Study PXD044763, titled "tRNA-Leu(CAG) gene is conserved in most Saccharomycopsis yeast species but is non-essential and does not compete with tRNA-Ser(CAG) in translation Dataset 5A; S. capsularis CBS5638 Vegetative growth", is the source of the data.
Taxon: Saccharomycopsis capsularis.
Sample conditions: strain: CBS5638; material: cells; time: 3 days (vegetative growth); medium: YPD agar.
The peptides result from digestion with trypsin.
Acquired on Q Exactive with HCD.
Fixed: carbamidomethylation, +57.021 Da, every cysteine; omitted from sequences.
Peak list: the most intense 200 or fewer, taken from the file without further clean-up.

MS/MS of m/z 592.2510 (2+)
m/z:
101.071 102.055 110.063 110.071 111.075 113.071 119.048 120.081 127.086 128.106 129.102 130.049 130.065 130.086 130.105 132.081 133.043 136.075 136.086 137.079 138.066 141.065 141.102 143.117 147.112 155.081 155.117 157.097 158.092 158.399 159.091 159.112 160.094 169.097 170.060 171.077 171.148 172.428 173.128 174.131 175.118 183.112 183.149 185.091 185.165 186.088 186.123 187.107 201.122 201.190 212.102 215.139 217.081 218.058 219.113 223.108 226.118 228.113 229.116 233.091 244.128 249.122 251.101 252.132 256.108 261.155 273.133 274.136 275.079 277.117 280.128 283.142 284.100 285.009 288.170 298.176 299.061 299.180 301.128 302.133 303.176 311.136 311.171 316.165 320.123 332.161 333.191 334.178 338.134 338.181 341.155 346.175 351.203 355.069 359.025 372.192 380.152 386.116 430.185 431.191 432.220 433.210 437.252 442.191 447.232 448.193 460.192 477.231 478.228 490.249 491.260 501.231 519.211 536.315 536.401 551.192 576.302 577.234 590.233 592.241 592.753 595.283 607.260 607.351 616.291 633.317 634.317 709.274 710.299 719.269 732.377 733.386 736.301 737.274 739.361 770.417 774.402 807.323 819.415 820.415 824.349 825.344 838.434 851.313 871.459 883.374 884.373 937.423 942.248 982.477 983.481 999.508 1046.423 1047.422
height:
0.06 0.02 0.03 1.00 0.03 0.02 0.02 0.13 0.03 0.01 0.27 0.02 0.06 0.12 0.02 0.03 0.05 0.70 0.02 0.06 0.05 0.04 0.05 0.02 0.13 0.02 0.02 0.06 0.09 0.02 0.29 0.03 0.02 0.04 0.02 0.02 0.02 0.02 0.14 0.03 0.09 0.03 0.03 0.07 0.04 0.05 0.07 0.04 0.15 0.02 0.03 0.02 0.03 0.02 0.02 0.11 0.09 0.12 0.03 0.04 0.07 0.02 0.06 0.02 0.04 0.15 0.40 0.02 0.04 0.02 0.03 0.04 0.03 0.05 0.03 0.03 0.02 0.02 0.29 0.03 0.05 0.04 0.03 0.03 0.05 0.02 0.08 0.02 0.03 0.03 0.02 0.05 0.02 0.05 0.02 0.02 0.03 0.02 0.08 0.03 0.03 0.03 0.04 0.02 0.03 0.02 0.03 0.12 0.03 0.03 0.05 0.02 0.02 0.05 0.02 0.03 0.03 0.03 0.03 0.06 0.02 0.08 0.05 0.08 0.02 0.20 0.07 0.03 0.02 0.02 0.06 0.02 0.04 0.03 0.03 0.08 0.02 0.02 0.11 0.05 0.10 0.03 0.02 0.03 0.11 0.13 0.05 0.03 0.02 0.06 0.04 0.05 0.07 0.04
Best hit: HYFECNWK
How sure: 99%
Formula: C55H70N14O14S
Calculated monoisotopic mass: 1182.4917 Da
Precursor mass error: -3.6 ppm
Intensity explained: 48%
Cleavages seen: 7 of 7
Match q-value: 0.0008
From protein: Alpha-1,6-mannosyltransferase (DASC09_002590, A0AAV5QDX9)
Neutral mass: 1182.487 Da
Order taken from the database: none
Peaks accounted for: 110.071 [imm(H)], 136.075 [imm(Y)], 273.133 [a2], 301.128 [b2], 159.091 [imm(W)], 129.102 [y1-H2O], 120.081 [imm(F)], 883.374 [y6], 147.112 [y1], 130.086 [y1-NH3], 430.185 [b3-H2O], 333.191 [y2], 1046.423 [y7], 137.079 [imm(Y)+i], 607.260 [y4], 133.043 [imm(C(cam))], 884.373 [y6+i], 283.142 [internal YF-CO], 1047.422 [y7+i], 311.136 [internal YF], 275.079 [internal CN], 736.301 [y5], 737.274 [b5], 302.133 [b2+i], 316.165 [y2-NH3], 447.232 [y3], 709.274 [a5], 577.234 [b4], 431.191 [b3-H2O+i], 590.233 [y4-NH3], 111.075 [imm(H)+i], 851.313 [b6], 551.192 [internal FECN], 719.269 [b5-H2O], 274.136 [a2+i], 442.191 [y6²⁺], 277.117 [internal FE], 448.193 [b3], 160.094 [imm(W)+i], 249.122 [internal FE-CO], 102.055 [imm(E)]